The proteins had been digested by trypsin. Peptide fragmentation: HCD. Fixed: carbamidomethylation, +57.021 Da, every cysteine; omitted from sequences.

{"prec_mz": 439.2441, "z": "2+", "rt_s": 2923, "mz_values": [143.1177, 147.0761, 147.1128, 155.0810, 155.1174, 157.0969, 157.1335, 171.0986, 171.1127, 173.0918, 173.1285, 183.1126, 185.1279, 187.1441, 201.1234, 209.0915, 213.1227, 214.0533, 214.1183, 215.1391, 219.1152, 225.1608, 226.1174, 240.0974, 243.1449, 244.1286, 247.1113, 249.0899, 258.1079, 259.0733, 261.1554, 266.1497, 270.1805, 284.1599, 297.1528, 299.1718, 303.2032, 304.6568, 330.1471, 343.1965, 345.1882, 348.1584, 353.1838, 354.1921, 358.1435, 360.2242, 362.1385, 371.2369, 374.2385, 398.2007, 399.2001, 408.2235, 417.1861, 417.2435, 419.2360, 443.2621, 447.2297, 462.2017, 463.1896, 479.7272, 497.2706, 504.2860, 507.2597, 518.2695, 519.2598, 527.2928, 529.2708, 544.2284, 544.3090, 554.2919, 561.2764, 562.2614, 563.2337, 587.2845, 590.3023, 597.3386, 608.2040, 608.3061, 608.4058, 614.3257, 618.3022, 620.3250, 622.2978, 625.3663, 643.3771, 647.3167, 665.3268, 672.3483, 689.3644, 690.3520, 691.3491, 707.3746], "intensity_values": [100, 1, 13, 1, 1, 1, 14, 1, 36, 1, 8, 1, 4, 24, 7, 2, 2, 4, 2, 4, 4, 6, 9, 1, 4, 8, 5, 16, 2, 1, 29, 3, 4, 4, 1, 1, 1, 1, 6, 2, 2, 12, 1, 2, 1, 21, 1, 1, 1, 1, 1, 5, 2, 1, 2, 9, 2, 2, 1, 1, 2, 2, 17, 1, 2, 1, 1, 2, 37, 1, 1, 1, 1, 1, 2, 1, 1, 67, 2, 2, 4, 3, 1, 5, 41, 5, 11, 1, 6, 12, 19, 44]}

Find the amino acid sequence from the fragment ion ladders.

At charge 2+, a precursor m/z of 439.2441 gives a neutral mass of 876.474 Da.

Here is the y series, read from the C-terminus and starting from water plus a proton (19.018):
y1 147.1128: +128.0950 = K
y2 261.1554: +114.0426 = N
y3 360.2242: +99.0688 = V
y4 507.2597: +147.0355 = M(+15.99)
y5 608.3061: +101.0464 = T
y6 707.3746: +99.0685 = V
From the last y ion to the intact peptide (MH+): 170.11 = a gap that could be A + V, or G + L/I

b ions in order from the N-terminus, measured from a proton (1.007):
b2 171.1127: +170.1054 = a gap that could be A + V, or G + L/I
b3 270.1805: +99.0678 = V
b5 518.2695: +248.0890 = a gap that could be M(+15.99) + T
From the end of the b ladder to the whole peptide (MH+, less water): 341.20 = unidentified residues

These singly charged ions give only part of the sequence: {170.1054}VTM[+15.9949]VNK.

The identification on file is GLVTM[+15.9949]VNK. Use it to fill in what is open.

- GL: calculated 170.106, observed 170.1054
Whole peptide: calculated 876.474 Da, measured 876.474.

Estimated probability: 0.99
Peak identities: 143.1177 a2; 147.1128 y1; 171.1127 b2; 173.1285 int. VT-28; 183.1126 int. VT-18; 201.1234 int. VT; 214.1183 int. VN; 219.1152 int. M[+15.9949]V-28; 243.1449 y2-18; 244.1286 y2-17; 247.1113 int. M[+15.9949]V; 249.0899 int. TM[+15.9949]; 261.1554 y2; 270.1805 b3; 304.6568 y5^2+; 330.1471 int. VTM[+15.9949]-18; 343.1965 y3-17; 345.1882 y6-18^2+; 348.1584 int. VTM[+15.9949]; 354.1921 y6^2+; 360.2242 y3; 443.2621 y4-64; 447.2297 int. VTM[+15.9949]V; 462.2017 int. TM[+15.9949]VN; 507.2597 y4; 518.2695 b5; 544.3090 y5-64; 590.3023 y5-18; 608.3061 y5; 643.3771 y6-64; 689.3644 y6-18; 690.3520 y6-17; 707.3746 y6